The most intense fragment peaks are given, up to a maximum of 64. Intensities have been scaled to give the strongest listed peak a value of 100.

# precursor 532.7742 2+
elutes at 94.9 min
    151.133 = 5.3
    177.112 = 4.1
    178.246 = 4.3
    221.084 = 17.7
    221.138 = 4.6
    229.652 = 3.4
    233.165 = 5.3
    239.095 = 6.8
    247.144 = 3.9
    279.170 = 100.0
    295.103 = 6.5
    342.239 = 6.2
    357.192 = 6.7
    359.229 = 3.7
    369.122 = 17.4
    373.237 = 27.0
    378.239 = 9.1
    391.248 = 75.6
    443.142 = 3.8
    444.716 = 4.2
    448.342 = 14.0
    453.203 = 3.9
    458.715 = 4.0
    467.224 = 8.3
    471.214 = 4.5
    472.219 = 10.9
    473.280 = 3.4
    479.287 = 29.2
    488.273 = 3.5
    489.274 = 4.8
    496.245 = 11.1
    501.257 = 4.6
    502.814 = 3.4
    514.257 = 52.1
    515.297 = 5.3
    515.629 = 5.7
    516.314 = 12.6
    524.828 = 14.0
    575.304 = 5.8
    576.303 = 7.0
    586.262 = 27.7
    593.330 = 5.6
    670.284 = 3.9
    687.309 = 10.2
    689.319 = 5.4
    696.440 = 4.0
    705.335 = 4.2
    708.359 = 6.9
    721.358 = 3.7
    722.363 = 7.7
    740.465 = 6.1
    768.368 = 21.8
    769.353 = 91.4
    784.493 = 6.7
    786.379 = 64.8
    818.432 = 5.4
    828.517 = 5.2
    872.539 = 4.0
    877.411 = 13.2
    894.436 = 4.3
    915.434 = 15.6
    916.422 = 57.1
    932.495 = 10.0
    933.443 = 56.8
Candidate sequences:
  PWTSNTVFL (99%)
Mods: none
Calculated mass: 1063.5338 Da
Protein: Oxoeicosanoid receptor 1 (OXER1, Q8TDS5)
Protein's organism: Homo sapiens
Neutral mass: 1063.534 Da
Order taken from the database: P1-S4
Fragment matches: 279.17: y2, 378.24: y3, 479.29: y4, 593.33: y5, 472.22: b4, 586.26: b5, 687.31: b6, 786.38: b7, 933.44: b8, 576.30: y5-NH3, 670.28: b6-NH3, 768.37: b7-H2O, 769.35: b7-NH3, 915.43: b8-H2O, 916.42: b8-NH3, 357.19: a3, 247.14: internal VF

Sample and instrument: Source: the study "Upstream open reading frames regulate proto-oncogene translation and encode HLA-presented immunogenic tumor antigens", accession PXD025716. The material is from Homo sapiens. Conditions of this sample: material: CD34-enriched hematopoietic progenitor cells from mobilized blood; clinical group: benign (no hematological malignancy); extract: HLA class I peptides (W6/32 immunoaffinity); method: nano-LC-MS/MS, Orbitrap Fusion Lumos, CID, positive. Digestion enzyme: none used. For these spectra the fragmentation method was CID.